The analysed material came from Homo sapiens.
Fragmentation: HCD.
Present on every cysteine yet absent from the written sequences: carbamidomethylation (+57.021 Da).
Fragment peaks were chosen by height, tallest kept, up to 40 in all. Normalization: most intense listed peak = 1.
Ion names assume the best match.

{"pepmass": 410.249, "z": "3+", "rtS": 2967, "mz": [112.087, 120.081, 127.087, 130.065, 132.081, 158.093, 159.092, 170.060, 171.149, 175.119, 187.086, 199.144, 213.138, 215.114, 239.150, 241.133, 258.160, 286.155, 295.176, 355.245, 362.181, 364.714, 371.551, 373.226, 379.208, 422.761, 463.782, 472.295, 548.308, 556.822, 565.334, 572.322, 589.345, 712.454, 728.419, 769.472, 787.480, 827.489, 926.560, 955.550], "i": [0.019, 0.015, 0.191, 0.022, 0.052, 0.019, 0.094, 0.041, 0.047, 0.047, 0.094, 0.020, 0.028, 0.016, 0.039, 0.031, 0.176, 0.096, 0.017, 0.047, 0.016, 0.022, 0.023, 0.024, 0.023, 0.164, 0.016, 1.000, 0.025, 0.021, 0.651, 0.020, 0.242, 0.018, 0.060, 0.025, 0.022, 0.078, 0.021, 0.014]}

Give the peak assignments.
175.119 → y1
379.208 → y3
589.345 → y5
295.176 → y5²⁺
373.226 → y6²⁺
422.761 → y7²⁺
472.295 → y8²⁺
565.334 → y9²⁺
286.155 → b2
158.093 → y1-NH3
215.114 → y2-NH3
362.181 → y3-NH3
572.322 → y5-NH3
728.419 → y6-NH3
364.714 → y6-NH3²⁺
827.489 → y7-NH3
926.560 → y8-NH3
463.782 → y8-NH3²⁺
556.822 → y9-NH3²⁺
258.160 → a2
171.149 → internal VV-CO
199.144 → internal VV
355.245 → internal VVR
112.087 → immonium R-NH3
120.081 → immonium F
159.092 → immonium W

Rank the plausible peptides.
VWVVRPLFGR
Assignment confidence: 0.99